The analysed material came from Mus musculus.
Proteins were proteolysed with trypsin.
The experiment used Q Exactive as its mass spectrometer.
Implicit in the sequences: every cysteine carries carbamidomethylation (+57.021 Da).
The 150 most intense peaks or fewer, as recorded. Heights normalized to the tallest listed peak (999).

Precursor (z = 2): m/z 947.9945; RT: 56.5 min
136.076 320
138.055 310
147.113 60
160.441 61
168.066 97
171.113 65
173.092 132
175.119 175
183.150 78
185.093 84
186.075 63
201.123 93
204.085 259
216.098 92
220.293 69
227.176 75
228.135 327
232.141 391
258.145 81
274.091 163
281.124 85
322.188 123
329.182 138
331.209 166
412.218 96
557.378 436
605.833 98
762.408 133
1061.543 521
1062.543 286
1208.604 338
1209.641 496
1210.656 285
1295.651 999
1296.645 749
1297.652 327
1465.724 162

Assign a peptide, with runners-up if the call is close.
LNTTGISFGCTADLLVGR
Confidence in the match: 99%
Not ruled out: none

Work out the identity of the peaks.
175.119: y1
232.141: y2
331.209: y3
557.378: y5
1061.543: y10
1208.604: y11
1295.651: y12
228.135: b2
329.182: b3
412.218: b4-18
171.113: internal GI
173.092: internal TA
201.123: internal IS
216.098: internal NT
227.176: internal LL
258.145: internal GIS
1062.543: y10 isotope
1296.645: y12 isotope
1297.652: y12 2nd isotope

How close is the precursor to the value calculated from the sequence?
The calculated value is m/z 947.9882, and the resulting error is +6.6 ppm.

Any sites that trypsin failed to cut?
None were missed.

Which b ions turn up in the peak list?
b2 and b3.

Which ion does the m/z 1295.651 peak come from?
The identity of the m/z 1295.651 peak is y12: the last 12 residues (SFGCTADLLVGR), charge 1+.